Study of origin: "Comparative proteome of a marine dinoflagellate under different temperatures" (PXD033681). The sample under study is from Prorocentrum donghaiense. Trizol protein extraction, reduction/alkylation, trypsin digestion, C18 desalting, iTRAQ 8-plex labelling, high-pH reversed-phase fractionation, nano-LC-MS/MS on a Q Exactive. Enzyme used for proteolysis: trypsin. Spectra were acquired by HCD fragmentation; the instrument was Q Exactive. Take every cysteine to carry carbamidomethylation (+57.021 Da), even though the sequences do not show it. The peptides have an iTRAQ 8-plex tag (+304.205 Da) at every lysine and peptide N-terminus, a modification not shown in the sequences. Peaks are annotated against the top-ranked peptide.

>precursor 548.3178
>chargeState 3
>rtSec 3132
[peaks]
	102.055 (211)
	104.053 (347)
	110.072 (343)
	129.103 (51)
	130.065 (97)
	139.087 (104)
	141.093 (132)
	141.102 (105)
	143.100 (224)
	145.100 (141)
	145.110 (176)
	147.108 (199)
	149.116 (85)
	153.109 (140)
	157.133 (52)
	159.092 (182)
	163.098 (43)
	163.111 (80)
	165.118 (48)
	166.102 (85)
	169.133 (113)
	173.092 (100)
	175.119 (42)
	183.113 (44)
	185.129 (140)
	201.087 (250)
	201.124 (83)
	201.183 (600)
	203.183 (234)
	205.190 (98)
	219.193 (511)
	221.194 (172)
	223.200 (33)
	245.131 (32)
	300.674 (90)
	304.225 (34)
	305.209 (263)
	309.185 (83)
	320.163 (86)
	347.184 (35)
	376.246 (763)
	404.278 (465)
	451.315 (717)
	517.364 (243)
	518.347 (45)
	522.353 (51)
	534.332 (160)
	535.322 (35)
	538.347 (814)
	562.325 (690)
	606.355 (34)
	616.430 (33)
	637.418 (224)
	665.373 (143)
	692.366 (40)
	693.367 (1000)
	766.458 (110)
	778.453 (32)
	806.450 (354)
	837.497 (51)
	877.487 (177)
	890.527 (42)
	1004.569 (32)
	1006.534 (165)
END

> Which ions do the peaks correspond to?
102.055: E immonium
104.053: M immonium
157.133: int. LA-CO
159.092: W immonium
173.092: int. AE-CO
185.129: int. LA
201.087: int. AE
245.131: int. ML
305.209: intact tag
376.246: b1
451.315: y1
534.332: a2
538.347: y2
562.325: b2
637.418: y3
665.373: a3
693.367: b3
766.458: y4
778.453: a4
806.450: b4
837.497: y5
877.487: b5
1006.534: b6

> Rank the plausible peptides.
1. AWMLAEVSK, 99%

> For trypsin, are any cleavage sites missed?
None.